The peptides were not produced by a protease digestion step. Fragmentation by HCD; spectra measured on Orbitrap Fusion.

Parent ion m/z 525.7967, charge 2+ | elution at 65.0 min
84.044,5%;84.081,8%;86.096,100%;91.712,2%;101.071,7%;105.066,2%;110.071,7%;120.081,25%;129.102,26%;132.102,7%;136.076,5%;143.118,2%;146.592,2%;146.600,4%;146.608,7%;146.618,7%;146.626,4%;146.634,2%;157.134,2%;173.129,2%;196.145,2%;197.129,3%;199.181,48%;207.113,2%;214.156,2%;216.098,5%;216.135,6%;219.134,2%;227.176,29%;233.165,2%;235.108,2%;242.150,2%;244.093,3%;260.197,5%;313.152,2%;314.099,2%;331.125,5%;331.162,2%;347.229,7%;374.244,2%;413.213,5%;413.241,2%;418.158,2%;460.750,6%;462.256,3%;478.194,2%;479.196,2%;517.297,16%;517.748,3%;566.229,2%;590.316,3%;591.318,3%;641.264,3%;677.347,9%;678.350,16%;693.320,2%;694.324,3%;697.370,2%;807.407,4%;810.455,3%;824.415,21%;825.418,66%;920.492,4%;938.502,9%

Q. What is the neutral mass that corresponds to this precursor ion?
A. 1049.579 Da, where the mass equals 2 times (m/z − 1.00728).

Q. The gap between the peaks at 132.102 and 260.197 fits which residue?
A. A residue mass of 128.095, that of lysine (K), matches the observed gap of 128.095.

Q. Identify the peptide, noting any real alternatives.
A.
* LLFSQDSKL, confident, 99%

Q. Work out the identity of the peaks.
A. {"Imm-Q-NH3": 84.044, "Imm-K-NH3": 84.081, "Imm-L/I": 86.096, "Imm-Q": 101.071, "Imm-F": 120.081, "y_1": 132.102, "a_2": 199.181, "internal-FS-CO": 207.113, "internal-SQ": 216.098, "internal-SK": 216.135, "b_2": 227.176, "internal-FS": 235.108, "internal-QD": 244.093, "y_2": 260.197, "internal-DSK-H2O": 313.152, "internal-SQD": 331.125, "internal-DSK": 331.162, "y_3": 347.229, "b_3": 374.244, "internal-SQDS": 418.158, "y_4": 462.256, "internal-FSQD": 478.194, "y_5": 590.316, "y_6": 677.347, "y_7": 824.415}